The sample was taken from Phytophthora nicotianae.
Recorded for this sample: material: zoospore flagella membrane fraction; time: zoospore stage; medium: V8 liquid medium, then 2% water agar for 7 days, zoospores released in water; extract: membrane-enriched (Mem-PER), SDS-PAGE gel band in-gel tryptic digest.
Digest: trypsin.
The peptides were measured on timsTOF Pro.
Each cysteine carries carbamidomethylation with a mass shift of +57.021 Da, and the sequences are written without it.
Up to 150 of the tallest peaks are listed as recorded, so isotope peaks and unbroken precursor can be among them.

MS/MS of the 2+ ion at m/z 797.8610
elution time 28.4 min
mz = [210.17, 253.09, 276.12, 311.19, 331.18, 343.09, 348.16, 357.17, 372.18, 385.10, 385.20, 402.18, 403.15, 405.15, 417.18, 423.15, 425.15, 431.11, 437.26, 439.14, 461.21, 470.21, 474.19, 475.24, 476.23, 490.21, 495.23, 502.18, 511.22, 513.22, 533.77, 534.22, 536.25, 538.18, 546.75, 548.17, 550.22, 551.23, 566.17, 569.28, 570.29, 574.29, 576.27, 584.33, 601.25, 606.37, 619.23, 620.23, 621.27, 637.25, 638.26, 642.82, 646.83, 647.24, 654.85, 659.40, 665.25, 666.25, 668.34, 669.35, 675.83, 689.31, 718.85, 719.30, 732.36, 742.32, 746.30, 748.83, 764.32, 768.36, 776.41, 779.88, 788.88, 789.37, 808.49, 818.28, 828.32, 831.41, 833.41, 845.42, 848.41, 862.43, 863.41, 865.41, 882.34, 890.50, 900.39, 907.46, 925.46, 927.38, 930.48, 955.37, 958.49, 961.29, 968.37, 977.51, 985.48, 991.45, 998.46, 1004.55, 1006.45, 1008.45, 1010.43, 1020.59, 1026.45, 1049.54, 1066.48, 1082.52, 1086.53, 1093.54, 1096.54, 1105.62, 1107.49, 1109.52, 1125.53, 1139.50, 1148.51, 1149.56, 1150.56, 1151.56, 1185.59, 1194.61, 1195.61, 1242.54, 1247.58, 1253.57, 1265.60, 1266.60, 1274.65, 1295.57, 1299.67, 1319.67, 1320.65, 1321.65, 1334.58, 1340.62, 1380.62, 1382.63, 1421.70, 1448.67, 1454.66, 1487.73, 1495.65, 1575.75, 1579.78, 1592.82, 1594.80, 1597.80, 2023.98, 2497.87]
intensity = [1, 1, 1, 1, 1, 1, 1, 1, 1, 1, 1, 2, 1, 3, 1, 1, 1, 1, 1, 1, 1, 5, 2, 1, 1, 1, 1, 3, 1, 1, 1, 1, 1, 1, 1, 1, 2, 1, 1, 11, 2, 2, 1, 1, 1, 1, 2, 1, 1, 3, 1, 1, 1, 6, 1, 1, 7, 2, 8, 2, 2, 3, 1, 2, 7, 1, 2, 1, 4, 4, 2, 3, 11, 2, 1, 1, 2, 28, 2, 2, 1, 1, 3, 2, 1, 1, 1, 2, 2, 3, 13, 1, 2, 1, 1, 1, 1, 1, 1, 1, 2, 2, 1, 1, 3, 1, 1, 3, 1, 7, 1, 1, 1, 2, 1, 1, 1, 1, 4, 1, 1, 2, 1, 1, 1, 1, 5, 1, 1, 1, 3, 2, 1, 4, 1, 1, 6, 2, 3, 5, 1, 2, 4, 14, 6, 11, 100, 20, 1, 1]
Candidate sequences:
* VDDN(deam)GYVYVVCYK | confident
Precursor error: +3.3 ppm
Bonds covered: 10 of 12
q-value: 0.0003
Precursor neutral mass: 1593.707 Da
Peak annotations: 470.21 [y3], 569.28 [y4], 668.34 [y5], 831.41 [y6], 930.48 [y7], 1093.54 [y8], 1150.56 [y9], 1265.60 [y10], 1380.62 [y11], 1495.65 [y12], 502.18 [b5], 665.25 [b6], 764.32 [b7], 927.38 [b8], 1026.45 [b9], 1125.53 [b10], 647.24 [b6-H2O], 746.30 [b7-H2O], 1008.45 [b9-H2O], 1107.49 [b10-H2O], 474.19 [a5], 637.25 [a6], 998.46 [a9], 638.26 [a6 isotope], 666.25 [b6 isotope], 669.35 [y5 isotope], 1151.56 [y9 isotope], 1266.60 [y10 isotope]